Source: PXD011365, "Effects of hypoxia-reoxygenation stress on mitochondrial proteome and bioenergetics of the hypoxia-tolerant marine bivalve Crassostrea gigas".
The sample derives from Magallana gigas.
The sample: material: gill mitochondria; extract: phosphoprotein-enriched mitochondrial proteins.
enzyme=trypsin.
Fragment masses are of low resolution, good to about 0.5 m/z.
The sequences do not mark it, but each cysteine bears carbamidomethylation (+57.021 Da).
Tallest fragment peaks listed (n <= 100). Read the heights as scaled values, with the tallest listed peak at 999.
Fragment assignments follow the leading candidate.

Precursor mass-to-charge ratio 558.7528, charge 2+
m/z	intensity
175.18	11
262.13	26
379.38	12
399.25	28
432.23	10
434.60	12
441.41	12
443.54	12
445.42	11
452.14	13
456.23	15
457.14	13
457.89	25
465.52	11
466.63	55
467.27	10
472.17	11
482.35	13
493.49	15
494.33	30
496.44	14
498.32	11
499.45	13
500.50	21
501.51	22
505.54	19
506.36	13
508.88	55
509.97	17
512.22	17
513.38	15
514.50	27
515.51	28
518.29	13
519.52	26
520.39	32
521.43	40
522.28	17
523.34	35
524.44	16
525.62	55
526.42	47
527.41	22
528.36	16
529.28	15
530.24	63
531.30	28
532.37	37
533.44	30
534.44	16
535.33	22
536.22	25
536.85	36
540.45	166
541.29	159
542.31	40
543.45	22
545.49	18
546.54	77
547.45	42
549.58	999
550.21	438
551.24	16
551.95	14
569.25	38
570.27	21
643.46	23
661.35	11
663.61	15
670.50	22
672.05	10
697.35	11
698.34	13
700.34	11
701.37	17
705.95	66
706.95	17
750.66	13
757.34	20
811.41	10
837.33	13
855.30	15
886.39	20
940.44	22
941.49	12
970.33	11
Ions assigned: 262.13 [y(2)+]; 399.25 [y(3)+]; 530.24 [y(4)+]; 643.46 [y(5)+]; 757.34 [y(6)+]; 886.39 [y(7)+]; 494.33 [y(8)++]; 569.25 [b(5)-H2O+]; 549.58 [precursor-H2O++]; 531.30 [y(4)+ M+1]
Peptide call: ETENLMHDK, probability 99%
Molecular formula: C45H73N13O18S
Calculated monoisotopic mass: 1115.4917 Da
Explained intensity: 35%
Cleavages seen: 7 of 8
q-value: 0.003
Order not fixed by the main ion series: D8-K9